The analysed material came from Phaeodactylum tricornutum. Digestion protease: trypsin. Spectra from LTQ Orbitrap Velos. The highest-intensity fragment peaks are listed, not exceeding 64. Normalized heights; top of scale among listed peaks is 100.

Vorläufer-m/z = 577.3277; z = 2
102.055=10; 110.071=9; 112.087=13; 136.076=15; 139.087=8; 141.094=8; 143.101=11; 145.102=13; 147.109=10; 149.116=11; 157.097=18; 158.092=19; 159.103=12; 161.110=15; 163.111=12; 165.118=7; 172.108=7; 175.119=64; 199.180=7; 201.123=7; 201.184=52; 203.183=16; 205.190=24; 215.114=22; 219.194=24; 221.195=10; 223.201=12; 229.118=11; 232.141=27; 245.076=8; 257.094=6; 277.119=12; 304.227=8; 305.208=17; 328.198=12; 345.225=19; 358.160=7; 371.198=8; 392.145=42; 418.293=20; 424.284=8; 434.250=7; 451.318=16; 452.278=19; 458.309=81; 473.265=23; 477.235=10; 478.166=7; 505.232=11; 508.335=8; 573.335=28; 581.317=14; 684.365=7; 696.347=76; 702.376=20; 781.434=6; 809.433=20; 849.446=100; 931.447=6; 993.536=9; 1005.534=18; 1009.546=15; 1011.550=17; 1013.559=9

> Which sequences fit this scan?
{"[iTRAQ8plex]-FEDLIGR": "almost certain, 99%"}

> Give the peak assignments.
mz,ion
102.055,E immonium
112.087,R-NH3 immonium
158.092,y1-NH3
175.119,y1
215.114,y2-NH3
232.141,y2
328.198,y3-NH3
345.225,y3
358.160,internal-EDL
424.284,a1
452.278,b1
458.309,y4
573.335,y5
581.317,b2
684.365,y6-H2O
696.347,b3
702.376,y6
781.434,a4
809.433,b4

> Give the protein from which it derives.
Glutamate synthase subunit alpha (PTTT1_LOCUS3076, A0A8J9RYG8), residues 180 to 186.